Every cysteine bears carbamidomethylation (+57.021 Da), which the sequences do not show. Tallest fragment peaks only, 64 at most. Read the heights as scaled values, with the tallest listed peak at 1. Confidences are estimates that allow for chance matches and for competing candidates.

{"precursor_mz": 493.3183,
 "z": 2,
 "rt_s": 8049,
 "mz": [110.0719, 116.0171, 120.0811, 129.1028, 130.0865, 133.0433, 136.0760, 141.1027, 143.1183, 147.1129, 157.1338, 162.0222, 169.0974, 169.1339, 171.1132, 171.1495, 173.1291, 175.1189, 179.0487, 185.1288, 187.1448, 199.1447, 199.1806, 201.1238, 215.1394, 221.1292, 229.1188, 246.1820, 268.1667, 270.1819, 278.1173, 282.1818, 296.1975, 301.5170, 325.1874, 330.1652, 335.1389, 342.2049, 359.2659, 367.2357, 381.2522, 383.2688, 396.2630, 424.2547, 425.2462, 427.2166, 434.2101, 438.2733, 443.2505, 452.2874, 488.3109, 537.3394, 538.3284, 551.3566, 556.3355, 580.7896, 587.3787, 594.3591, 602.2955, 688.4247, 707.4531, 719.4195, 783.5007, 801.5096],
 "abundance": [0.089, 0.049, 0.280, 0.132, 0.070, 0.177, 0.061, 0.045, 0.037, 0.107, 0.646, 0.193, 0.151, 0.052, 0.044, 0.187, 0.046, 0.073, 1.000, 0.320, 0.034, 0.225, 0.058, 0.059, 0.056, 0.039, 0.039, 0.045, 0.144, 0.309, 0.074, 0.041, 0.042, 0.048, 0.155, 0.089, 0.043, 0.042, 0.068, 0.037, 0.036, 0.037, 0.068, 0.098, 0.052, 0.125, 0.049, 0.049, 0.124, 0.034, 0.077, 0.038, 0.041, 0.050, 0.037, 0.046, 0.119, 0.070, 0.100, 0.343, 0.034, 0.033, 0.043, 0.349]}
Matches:
- ALLTVELVK	confident, 99%
Chemical formula: C46H84N10O13
Calculated mass: 984.6219 Da
Precursor neutral mass: 984.622 Da
Peak identities: 129.1028 -> y1-H2O | 130.0865 -> y1-NH3 | 147.1129 -> y1 | 157.1338 -> a2 | 185.1288 -> b2 | 246.1820 -> y2 | 330.1652 -> int(TVE) | 342.2049 -> int(VEL) | 359.2659 -> y3 | 381.2522 -> b4-H2O | 443.2505 -> int(LTVE) | 488.3109 -> y4 | 587.3787 -> y5 | 688.4247 -> y6 | 783.5007 -> y7-H2O | 801.5096 -> y7

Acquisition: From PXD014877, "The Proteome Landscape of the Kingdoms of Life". Recorded for this sample: organism: Gallus gallus; fraction: high-pH fraction 7. Protein digestion was performed with trypsin. Instrument and fragmentation method: Q Exactive, HCD.